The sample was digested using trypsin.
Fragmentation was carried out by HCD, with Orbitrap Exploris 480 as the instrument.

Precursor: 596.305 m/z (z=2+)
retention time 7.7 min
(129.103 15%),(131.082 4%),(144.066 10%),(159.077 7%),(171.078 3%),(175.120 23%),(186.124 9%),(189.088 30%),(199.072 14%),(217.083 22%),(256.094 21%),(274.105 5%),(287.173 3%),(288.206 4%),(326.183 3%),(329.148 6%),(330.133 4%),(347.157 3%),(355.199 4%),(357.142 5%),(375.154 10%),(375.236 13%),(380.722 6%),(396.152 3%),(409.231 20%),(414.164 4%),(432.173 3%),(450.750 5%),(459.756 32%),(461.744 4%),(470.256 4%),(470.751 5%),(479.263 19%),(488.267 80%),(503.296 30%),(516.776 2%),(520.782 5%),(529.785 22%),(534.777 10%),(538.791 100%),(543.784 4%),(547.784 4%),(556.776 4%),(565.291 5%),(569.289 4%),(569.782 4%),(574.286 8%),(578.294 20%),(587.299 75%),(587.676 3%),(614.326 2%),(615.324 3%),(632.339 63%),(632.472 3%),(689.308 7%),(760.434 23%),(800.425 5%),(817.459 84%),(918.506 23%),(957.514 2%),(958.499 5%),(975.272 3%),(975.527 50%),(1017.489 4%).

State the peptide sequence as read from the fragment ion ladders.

The precursor at m/z 596.305, charge 2+, has a neutral mass of 1190.595 Da.

Starting from water plus a proton (19.018), the y series reads from the C-terminus:
y1 175.120: +156.102 = R
y2 288.206: +113.086 = L/I
y3 375.236: +87.030 = S
y4 503.296: +128.060 = Q
y5 632.339: +129.043 = E
y6 760.434: +128.095 = K
y7 817.459: +57.025 = G
y8 918.506: +101.047 = T
y9 975.527: +57.021 = G
MH+ minus the last y ion: 216.08 = maybe C + L/I, or D + T, or E + S; order not shown

The b-ion series, read from the N-terminus, with a start of 1.007 (one proton):
b2 217.083: +216.076 = maybe C + L/I, or D + T, or E + S; order not shown
b3 274.105: +57.022 = G
b4 375.154: +101.049 = T
b5 432.173: +57.019 = G
b7 689.308: +257.135 = maybe A + W, or E + K, or R + T; order not shown
b? 1017.489: +328.181 = a gap, left open
From the last b ion up to MH+ less water: 156.10 = R

What the steps support is [216.076 Da]GTGKEQSLR; they leave the rest open. Read L as L or I.

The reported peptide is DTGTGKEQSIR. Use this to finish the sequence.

The gap of 216.076 is DT, calculated 216.075.
Total: 1190.589 Da calculated, 1190.595 Da from the precursor.

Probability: 0.99
Peak assignments: 131.082 [TG-CO internal], 159.077 [TG internal], 175.120 [y1], 186.124 [GK internal], 189.088 [a2], 199.072 [b2-H2O], 217.083 [b2], 256.094 [b3-H2O], 274.105 [b3], 287.173 [TGK internal], 288.206 [y2], 347.157 [a4], 357.142 [b4-H2O], 375.154 [b4], 375.236 [y3], 380.722 [y6^2+], 409.231 [y7^2+], 414.164 [b5-H2O], 432.173 [b5], 450.750 [y8-H2O^2+], 459.756 [y8^2+], 479.263 [y9-H2O^2+], 488.267 [y9^2+], 503.296 [y4], 529.785 [y10-H2O^2+], 538.791 [y10^2+], 587.299 [p-H2O^2+], 614.326 [y5-H2O], 632.339 [y5], 689.308 [b7], 760.434 [y6], 800.425 [y7-NH3], 817.459 [y7], 918.506 [y8], 957.514 [y9-H2O], 958.499 [y9-NH3], 975.527 [y9], 1017.489 [b10]